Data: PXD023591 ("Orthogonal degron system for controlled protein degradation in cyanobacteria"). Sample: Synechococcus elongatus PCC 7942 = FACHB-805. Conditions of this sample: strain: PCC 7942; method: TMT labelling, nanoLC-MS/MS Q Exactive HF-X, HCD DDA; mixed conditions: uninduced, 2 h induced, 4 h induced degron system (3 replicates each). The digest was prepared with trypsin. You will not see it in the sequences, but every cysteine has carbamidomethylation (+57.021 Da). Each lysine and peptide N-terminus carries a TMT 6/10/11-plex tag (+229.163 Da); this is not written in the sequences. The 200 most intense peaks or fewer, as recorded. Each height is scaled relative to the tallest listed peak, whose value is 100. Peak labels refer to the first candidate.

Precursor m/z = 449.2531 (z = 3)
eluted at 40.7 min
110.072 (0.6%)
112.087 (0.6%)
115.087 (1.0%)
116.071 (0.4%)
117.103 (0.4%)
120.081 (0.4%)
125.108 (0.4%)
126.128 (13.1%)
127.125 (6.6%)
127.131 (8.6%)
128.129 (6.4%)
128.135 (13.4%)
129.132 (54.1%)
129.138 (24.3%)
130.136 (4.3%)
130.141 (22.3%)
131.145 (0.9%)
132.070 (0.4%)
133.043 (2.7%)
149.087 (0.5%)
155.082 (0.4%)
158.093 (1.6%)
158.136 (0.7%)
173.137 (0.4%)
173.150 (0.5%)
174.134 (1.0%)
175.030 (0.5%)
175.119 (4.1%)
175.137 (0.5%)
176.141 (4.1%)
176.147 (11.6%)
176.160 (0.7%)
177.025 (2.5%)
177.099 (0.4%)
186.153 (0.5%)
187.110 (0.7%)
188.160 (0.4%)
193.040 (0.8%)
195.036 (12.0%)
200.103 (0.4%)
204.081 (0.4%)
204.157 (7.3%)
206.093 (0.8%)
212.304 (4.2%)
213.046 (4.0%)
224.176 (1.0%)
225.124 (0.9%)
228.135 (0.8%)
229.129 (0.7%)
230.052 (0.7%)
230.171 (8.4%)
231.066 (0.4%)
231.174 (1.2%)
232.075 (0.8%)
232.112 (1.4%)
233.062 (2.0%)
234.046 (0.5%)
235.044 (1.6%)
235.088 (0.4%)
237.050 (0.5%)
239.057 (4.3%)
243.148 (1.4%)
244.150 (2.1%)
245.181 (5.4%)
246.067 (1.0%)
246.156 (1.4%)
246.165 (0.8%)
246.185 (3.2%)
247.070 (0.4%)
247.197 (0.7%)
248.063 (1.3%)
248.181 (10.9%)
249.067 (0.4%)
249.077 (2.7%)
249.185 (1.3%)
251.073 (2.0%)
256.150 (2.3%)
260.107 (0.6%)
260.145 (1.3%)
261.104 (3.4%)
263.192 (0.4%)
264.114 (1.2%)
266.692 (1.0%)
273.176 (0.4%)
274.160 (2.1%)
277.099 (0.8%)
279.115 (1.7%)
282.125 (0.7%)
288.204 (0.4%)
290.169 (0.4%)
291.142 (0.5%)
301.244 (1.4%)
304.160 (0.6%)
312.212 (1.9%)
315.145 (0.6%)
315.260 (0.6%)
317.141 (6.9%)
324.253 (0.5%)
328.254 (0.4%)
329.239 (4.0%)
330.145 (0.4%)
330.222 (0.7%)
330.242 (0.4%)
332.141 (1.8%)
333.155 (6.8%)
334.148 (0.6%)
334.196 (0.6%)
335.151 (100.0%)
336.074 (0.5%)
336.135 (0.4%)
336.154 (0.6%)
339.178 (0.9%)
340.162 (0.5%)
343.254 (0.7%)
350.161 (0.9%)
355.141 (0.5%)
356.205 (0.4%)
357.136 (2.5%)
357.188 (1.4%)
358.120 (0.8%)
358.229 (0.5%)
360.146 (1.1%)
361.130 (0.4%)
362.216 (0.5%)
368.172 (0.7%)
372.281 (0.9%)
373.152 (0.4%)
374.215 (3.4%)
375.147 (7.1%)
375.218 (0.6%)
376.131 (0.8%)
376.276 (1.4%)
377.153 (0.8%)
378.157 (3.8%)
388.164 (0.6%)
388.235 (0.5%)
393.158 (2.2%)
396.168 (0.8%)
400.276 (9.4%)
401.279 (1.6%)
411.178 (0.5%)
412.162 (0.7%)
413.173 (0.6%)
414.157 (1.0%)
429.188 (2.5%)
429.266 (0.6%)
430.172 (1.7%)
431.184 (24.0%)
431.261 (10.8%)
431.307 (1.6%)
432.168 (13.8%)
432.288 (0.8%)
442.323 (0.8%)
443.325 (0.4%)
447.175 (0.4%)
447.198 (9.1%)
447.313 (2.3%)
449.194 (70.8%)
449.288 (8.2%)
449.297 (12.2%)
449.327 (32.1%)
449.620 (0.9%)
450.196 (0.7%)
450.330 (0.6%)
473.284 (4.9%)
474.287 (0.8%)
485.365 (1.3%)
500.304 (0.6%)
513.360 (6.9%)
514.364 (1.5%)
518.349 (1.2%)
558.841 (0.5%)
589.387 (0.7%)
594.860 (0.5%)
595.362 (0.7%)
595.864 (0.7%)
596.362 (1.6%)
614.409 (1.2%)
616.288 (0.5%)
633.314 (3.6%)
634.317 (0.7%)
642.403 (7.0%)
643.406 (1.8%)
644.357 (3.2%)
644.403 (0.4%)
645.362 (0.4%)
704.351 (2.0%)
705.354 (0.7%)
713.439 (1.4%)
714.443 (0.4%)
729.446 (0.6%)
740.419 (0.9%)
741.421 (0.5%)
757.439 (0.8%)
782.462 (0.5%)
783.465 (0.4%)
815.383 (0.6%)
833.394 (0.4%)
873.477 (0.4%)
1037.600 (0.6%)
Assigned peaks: 175.119 = y1 +R, 246.156 = y2 +A, 374.215 = y3 +Q, 473.284 = y4 +V, 633.314 = y5 +C, 704.351 = y6 +A, 833.394 = y7 +E, 329.239 = b1 +V, 400.276 = b2 +A, 513.360 = b3 +L, 642.403 = b4 +E, 713.439 = b5 +A, 873.477 = b6 +C, 158.093 = y1-NH3, 229.129 = y2-NH3, 356.205 = y3-H2O, 357.188 = y3-NH3, 616.288 = y5-NH3, 815.383 = y7-H2O, 301.244 = a1, 372.281 = a2, 485.365 = a3, 614.409 = a4, 112.087 = R-NH3 immonium, 133.043 = C(cam) immonium, 230.171 = tag ion, 126.128 = tag reporter, 127.125 = tag reporter, 127.131 = tag reporter, 128.129 = tag reporter, 128.135 = tag reporter, 129.132 = tag reporter, 129.138 = tag reporter, 130.136 = tag reporter, 130.141 = tag reporter, 131.145 = tag reporter, 231.174 = tag ion isotope, 330.242 = b1 isotope, 375.218 = y3 isotope, 401.279 = b2 isotope, 474.287 = y4 isotope, 514.364 = b3 isotope, 634.317 = y5 isotope, 643.406 = b4 isotope, 644.403 = b4 2nd isotope, 705.354 = y6 isotope, 714.443 = b5 isotope
Proposed peptide: VALEACVQAR, 90%
Molecular formula: C54[13C]4H101N16[15N]O17S
Error: -0.9 ppm
Matched intensity: 32%
Cleavages seen: 9 of 9
Measured neutral mass: 1344.737 Da
Order not fixed by the main ion series: none